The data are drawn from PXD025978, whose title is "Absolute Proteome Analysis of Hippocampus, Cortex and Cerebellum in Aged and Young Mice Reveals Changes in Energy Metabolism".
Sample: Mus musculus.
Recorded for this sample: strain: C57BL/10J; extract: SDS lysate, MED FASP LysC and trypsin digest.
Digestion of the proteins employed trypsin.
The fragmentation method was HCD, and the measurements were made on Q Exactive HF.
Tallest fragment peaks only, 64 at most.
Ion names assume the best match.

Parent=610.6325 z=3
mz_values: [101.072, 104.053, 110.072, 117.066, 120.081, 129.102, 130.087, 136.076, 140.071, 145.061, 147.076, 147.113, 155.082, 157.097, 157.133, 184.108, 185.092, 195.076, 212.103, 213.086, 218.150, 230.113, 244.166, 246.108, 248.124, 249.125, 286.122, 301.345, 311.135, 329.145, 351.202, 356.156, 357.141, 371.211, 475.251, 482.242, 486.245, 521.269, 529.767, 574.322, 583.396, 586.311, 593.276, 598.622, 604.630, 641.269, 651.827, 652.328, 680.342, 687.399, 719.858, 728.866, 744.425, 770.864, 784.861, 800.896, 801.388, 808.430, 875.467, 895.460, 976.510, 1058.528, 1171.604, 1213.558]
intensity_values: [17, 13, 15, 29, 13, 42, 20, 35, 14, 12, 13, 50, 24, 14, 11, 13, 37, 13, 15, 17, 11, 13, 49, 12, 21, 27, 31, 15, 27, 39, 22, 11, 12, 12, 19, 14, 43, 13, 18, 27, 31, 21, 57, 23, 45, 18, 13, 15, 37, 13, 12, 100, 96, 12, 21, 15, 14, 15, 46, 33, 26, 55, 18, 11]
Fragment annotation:
147.113	y1
244.166	y2
808.430	y7
895.460	y8
1058.528	y9
529.767	y9(2+)
1171.604	y10
586.311	y10(2+)
651.827	y11(2+)
680.342	y12(2+)
728.866	y13(2+)
800.896	y15(2+)
230.113	b2
129.102	y1-18
130.087	y1-17
157.097	y3-18(2+)
719.858	y13-18(2+)
212.103	b2-18
213.086	b2-17
356.156	b4-18
357.141	b4-17
641.269	b7-18
784.861	b15-18(2+)
101.072	a1
604.630	precursor-18(3+)
117.066	int(GS-28)
145.061	int(GS)
155.082	int(PG)
185.092	int(SP)
246.108	int(TGS)
286.122	int(PGM)
104.053	immonium M
136.076	immonium Y
652.328	y11(2+) M+1
Candidates, best first:
- QTGSPGMIYSTRYGSPK | 0.99
Modified residues: none; Chemical formula: C79H124N22O26S; Monoisotopic mass: 1828.8778 Da; Share of listed intensity explained: 56%; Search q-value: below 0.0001; Protein match: Voltage-gated potassium channel subunit beta-2 (Kcnab2, P62482); Position in protein: 17-33; Organism: Mus musculus; Stretches of unproven order: Q1-T2, G3-S4, T11-S15